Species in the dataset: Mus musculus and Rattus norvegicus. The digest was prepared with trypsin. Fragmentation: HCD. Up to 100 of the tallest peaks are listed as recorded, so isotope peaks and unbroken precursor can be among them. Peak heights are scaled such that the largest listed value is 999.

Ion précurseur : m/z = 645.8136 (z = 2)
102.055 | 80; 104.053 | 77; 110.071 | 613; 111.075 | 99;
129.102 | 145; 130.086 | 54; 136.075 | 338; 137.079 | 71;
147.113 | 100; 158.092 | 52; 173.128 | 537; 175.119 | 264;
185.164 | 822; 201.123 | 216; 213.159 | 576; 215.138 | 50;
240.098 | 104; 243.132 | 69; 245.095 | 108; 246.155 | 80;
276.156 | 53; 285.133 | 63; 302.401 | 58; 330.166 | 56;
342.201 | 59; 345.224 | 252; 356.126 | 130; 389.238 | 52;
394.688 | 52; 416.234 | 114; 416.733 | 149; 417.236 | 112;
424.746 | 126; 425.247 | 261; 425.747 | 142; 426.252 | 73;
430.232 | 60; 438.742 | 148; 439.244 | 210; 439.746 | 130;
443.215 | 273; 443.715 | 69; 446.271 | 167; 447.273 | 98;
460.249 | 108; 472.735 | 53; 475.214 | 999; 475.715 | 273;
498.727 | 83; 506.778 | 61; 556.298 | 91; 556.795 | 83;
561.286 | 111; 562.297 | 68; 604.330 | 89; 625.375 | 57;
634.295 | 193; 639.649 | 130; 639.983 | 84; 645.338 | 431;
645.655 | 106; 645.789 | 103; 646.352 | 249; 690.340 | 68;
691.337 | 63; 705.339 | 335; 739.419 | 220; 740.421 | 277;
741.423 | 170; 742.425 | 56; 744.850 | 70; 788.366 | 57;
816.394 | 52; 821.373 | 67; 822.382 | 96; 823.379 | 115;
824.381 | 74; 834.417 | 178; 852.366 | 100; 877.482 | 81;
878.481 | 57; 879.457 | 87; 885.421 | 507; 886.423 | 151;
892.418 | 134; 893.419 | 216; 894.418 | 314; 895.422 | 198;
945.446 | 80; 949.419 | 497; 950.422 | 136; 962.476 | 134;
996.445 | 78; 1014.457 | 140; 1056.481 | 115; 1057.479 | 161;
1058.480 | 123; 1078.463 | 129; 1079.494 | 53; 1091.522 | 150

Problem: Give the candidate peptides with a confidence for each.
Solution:
* VIEPM(ox)AC(pam)DGLR (0.90)

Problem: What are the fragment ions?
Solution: 475.214 [y8²⁺], 185.164 [a2], 213.159 [b2], 885.421 [y8-CH4SO], 949.419 [y8], 705.339 [y6], 443.215 [y8-CH4SO²⁺], 475.715 [y8²⁺+i], 175.119 [y1], 345.224 [y3], 634.295 [y5], 886.423 [y8-CH4SO+i], 1014.457 [y9-CH4SO], 950.422 [y8+i], 1078.463 [y9], 460.249 [y4], 852.366 [y7], 102.055 [imm. E], 104.053 [imm. M], 443.715 [y8-CH4SO²⁺+i], 342.201 [b3], 788.366 [y7-CH4SO], 158.092 [y1-NH3]

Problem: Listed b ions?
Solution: b2 and b3.

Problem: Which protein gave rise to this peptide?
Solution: Plasma membrane calcium-transporting ATPase 2 (Atp2b2, Q9R0K7, Mus musculus), residues 615 to 625 (other genes whose proteins hold it: 1).

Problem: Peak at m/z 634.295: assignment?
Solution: m/z 634.295, ion y5, the last 5 residues (CDGLR), charge 1+.

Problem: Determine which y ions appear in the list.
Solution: y1, y3, y4, y5, y6, y7, y8 and y9.